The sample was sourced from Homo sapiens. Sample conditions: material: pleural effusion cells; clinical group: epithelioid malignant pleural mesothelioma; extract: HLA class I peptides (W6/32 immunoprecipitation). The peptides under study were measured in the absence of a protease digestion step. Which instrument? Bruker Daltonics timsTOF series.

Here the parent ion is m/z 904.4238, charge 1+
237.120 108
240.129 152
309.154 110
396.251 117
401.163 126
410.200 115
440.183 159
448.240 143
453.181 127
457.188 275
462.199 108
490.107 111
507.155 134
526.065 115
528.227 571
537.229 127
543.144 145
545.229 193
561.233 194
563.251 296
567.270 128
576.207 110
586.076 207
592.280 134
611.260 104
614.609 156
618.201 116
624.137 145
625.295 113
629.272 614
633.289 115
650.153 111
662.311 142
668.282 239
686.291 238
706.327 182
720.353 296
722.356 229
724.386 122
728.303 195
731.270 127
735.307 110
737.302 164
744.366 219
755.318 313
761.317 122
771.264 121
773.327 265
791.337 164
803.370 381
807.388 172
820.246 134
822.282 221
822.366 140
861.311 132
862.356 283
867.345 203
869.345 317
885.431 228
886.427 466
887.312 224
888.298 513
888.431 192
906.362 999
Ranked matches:
- TPEEATGSL	0.99
Modifications: none | Formula: C37H61N9O17 | Calculated mass: 903.4185 Da | Share of listed intensity explained: 25% | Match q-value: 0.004 | Observed mass: 903.417 Da
Ion assignments: y5 (448.240), y7 (706.327), y8 (803.370), b4 (457.188), b5 (528.227), b6 (629.272), b7 (686.291), b8 (773.327), b6-H2O (611.260), b7-H2O (668.282), b8-H2O (755.318)